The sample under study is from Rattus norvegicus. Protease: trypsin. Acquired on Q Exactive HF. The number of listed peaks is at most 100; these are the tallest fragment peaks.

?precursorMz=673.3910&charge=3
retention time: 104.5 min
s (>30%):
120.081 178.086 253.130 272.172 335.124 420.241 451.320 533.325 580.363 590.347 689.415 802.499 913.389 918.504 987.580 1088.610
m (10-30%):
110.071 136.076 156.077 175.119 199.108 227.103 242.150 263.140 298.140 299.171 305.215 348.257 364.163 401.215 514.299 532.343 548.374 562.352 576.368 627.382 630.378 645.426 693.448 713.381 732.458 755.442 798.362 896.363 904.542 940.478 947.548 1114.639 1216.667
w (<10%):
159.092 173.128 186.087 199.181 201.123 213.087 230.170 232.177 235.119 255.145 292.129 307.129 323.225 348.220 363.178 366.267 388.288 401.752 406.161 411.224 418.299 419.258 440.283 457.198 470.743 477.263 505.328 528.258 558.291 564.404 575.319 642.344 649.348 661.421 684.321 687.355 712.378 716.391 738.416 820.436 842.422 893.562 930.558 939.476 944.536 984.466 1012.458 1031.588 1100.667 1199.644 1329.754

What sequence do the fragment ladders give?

The precursor m/z of 673.3910 at charge 3+ translates to a neutral mass of 2017.151 Da.

y series | from C-terminus | start H2O + H+ (19.018):
y1 175.119: +156.101 = R
y2 272.172: +97.053 = P
y3 401.215: +129.043 = E
y4 514.299: +113.084 = L/I
y5 627.382: +113.083 = L/I
y6 755.442: +128.060 = Q
y7 918.504: +163.062 = Y
y8 1031.588: +113.084 = L/I
y9 1088.610: +57.022 = G
y10 1216.667: +128.057 = Q
y11 1329.754: +113.087 = L/I
Last y -> MH+ (whole peptide): 688.40 = an unassigned stretch

Stepping through the b ions from the N-terminus, beginning from a proton (1.007):
b1 420.241: +419.234 = D with the terminal +304.21
b2 477.263: +57.022 = G
b3 590.347: +113.084 = L/I
b4 689.415: +99.068 = V
b5 802.499: +113.084 = L/I
b6 930.558: +128.059 = Q
b7 987.580: +57.022 = G
b8 1100.667: +113.087 = L/I

The peptide in the match is (+304.21)-DGLVLQGLYQLLEPR, at 2017.153 Da by calculation. The steps do not tell L from I, so the letters chosen there are not shown by the ladders.

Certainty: secure, 99%
Fragment ions: 689.42 (b(4)) | 590.35 (b(3)) | 272.17 (y(2)) | 987.58 (b(7)) | 1088.61 (y(9)) | 918.50 (y(7)) | 420.24 (b(1)) | 802.50 (b(5)) | 136.08 (Imm-Y) | 755.44 (y(6)) | 562.35 (a(3)) | 627.38 (y(5)) | 1216.67 (y(10)) | 514.30 (y(4)) | 305.22 (tag ion) | 299.17 (LQG internal) | 175.12 (y(1)) | 401.22 (y(3)) | 255.15 (y(2)-NH3) | 661.42 (a(4)) | 477.26 (b(2)) | 1100.67 (b(8)) | 930.56 (b(6)) | 1031.59 (y(8)) | 1199.64 (y(10)-NH3) | 1329.75 (y(11)) | 738.42 (y(6)-NH3)